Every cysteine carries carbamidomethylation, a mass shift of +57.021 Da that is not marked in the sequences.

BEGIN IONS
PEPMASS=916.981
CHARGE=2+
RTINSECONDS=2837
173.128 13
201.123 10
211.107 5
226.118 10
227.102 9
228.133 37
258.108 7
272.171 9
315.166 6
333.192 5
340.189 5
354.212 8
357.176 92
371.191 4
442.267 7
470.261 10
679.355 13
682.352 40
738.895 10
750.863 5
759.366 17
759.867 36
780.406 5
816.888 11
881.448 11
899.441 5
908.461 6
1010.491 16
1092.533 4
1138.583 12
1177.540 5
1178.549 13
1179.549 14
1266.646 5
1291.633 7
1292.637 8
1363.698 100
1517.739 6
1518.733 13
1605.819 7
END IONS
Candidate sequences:
1. VQEIPQKETTPFYPR (confidence 0.99)
Molecular formula: C84H129N21O25; Calculated monoisotopic mass: 1831.9468 Da; Share of listed intensity explained: 68%; Protein's organism: Mus musculus; Observed mass: 1831.947 Da; Residues the ladder does not order: V1-Q2, P11-Y13, P14-R15
What each peak is:
| m/z | ion |
|---|---|
| 211.107 | b2-17 |
| 226.118 | int. PQ |
| 228.133 | b2 |
| 258.108 | int. QE |
| 272.171 | y2 |
| 354.212 | int. PQK |
| 357.176 | b3 |
| 371.191 | int. QEI |
| 442.267 | a4 |
| 470.261 | b4 |
| 679.355 | y5 |
| 682.352 | y11^2 |
| 738.895 | y12^2 |
| 780.406 | y6 |
| 881.448 | y7 |
| 908.461 | precursor-17^2 |
| 1010.491 | y8 |
| 1138.583 | y9 |
| 1266.646 | y10 |
| 1363.698 | y11 |
| 1605.819 | y13 |

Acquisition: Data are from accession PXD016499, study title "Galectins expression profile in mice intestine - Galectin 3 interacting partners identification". This sample is of Mus musculus origin. Jejunum enterocyte lysates (Triton X-100/NP40); lactose-agarose pull-down with on-bead trypsin/LysC digestion, or Gal3-His Ni-NTA pull-down, SDS-PAGE band, in-gel digestion, StageTip desalting; nanoLC-MS/MS on Q Exactive HF-X or Orbitrap Fusion. Recorded for this sample: strain: C57BL/6; material: jejunum enterocytes. The protease used was trypsin. Ion dissociation was performed by HCD.